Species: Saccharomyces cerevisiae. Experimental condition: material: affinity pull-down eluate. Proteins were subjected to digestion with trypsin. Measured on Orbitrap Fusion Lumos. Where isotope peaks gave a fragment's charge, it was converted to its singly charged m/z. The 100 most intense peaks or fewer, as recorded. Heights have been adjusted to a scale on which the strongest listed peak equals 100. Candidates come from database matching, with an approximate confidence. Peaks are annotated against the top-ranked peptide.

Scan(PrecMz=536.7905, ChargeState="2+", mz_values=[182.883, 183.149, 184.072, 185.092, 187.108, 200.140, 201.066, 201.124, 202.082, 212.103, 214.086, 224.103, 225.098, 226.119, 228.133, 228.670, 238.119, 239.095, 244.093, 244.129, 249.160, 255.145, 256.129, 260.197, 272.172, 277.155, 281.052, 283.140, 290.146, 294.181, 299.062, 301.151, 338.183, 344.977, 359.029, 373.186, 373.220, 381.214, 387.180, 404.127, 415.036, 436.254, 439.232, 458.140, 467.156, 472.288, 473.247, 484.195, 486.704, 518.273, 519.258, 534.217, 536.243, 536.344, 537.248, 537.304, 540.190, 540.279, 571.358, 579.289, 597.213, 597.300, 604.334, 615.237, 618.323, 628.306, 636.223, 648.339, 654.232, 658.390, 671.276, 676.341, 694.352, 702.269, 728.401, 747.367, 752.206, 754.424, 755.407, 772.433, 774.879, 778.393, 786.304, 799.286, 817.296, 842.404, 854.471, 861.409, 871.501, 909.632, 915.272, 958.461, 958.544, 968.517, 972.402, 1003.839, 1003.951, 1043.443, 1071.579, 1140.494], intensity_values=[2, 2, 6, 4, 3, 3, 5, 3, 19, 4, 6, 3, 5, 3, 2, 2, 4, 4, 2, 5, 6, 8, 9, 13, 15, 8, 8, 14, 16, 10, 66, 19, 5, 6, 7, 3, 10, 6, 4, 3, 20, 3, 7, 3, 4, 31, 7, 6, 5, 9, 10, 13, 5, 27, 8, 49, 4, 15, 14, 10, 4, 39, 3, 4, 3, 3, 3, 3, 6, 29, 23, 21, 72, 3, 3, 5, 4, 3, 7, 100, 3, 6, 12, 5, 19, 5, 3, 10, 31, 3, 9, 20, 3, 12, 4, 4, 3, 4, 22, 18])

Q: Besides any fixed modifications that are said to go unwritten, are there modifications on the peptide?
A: No, nothing to report.

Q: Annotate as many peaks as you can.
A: 184.07 = b2-H2O; 202.08 = b2; 255.15 = y2-NH3; 272.17 = y2; 283.14 = b3-H2O; 301.15 = b3; 373.22 = y3; 436.25 = y8(2+); 472.29 = y4; 571.36 = y5; 658.39 = y6; 754.42 = y7-H2O; 755.41 = y7-NH3; 772.43 = y7; 854.47 = y8-NH3; 871.50 = y8

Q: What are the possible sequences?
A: NSVNSVVTPR
Est. probability: 99%

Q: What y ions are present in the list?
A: y2, y3, y4, y5, y6, y7 and y8.

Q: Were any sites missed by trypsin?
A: None were missed.